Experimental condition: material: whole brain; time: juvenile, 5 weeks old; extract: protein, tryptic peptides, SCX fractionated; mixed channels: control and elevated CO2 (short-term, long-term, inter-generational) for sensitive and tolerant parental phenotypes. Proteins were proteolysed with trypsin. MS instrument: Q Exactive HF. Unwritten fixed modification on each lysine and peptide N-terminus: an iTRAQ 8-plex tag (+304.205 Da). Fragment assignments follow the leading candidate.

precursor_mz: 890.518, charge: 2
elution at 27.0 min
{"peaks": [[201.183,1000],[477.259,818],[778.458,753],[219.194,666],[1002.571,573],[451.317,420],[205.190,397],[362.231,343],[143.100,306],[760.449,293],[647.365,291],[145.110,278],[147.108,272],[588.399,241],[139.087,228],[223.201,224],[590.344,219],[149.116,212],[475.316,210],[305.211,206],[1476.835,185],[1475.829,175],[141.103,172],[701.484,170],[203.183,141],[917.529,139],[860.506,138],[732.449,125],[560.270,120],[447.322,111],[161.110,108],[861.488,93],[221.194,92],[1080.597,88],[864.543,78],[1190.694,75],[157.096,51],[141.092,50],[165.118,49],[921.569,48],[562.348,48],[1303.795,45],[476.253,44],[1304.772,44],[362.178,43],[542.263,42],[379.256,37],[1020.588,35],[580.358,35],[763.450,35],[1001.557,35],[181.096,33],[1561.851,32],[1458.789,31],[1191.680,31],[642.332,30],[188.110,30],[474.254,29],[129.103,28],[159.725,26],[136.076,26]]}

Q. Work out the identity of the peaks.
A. 451.317 y1 | 580.358 y2 | 778.458 y4 | 1020.588 y6 | 1190.694 y8 | 362.231 b1 | 477.259 b2 | 590.344 b3 | 647.365 b4 | 760.449 b5 | 1002.571 b7 | 562.348 a3 | 732.449 a5 | 305.211 cleaved tag

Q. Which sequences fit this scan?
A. GDLGIEIPTEK
Estimated confidence: almost certain

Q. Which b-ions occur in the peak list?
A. b1, b2, b3, b4, b5 and b7.

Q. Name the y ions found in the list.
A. y1, y2, y4, y6 and y8.